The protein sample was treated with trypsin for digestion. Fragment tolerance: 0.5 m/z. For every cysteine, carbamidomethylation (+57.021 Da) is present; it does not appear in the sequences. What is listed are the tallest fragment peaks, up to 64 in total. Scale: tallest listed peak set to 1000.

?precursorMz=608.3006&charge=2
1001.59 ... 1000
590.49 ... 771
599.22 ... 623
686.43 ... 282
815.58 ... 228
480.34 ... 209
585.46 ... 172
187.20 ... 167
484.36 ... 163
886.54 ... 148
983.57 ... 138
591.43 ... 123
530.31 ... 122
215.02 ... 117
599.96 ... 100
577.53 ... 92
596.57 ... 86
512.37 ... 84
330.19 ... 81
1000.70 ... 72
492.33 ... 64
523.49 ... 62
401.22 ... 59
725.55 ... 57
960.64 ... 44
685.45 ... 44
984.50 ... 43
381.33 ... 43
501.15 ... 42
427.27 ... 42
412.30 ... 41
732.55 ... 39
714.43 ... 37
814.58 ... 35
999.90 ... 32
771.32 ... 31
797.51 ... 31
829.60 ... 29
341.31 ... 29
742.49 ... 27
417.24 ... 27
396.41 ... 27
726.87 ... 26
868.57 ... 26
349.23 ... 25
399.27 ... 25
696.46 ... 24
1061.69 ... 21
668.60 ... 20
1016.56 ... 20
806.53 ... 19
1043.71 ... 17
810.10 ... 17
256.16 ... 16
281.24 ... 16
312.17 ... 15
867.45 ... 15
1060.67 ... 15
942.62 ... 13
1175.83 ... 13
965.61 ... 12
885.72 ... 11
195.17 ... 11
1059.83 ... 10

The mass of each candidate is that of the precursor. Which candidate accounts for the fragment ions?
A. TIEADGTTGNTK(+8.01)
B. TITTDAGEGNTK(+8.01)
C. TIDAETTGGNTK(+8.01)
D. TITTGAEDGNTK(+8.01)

C; TIDAETTGGNTK(+8.01). In terms of matched b and y ions, the counts are 10 for A, 8 for B, 16 for C and 9 for D.

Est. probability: 99%
Peak assignments: y10 = 1001.59, parent-H2O++ = 599.22, y7 = 686.43, y8 = 815.58, y6 = 585.46, a2 = 187.20, y5 = 484.36, y9 = 886.54, y10-H2O = 983.57, b5 = 530.31, b2 = 215.02, b5-H2O = 512.37, b3 = 330.19, b4 = 401.22, b10 = 960.64, y4 = 427.27, b7 = 732.55, b7-H2O = 714.43, b8-H2O = 771.32, y8-H2O = 797.51, y9-H2O = 868.57, b11 = 1061.69